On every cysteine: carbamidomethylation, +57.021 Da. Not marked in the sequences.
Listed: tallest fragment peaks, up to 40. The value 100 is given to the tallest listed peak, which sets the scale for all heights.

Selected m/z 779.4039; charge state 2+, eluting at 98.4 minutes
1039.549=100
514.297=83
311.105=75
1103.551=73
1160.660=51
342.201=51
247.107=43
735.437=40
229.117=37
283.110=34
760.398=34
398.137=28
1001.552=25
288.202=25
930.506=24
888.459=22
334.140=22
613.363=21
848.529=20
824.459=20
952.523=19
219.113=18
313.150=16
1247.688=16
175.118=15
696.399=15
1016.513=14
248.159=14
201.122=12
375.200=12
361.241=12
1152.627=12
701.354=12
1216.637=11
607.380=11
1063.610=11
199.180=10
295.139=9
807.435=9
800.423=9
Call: M(ox)YSPSQIGAFVLTK (0.99)
Modifications: oxidation on M1
Chemical formula: C71H112N16O21S
Mass error: +1.5 ppm
Explained intensity: 38%
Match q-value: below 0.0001
Protein: DnaK (MEDL_37204, A0A8S3T4L3)
Residues: 158-171
Species: Mytilus edulis
Precursor neutral mass: 1556.793 Da
Ions assigned:
b2-CH4SO: 247.107
y2: 248.159
a2: 283.110
internal-PSQ-H2O: 295.139
b2: 311.105
internal-PSQ: 313.150
b3-CH4SO: 334.140
y3: 361.241
internal-GAFV: 375.200
b3: 398.137
y5: 607.380
y7: 735.437
y8: 848.529
y10: 1063.610
y11: 1160.660
y12: 1247.688

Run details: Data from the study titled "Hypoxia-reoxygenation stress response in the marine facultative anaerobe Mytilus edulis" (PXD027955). Taxonomy: Mytilus edulis. Experimental condition: material: digestive gland mitochondria; extract: phosphoprotein enrichment; treatment: normoxic control. Proteolysis was carried out with trypsin. Tandem mass spectra were obtained on Q Exactive.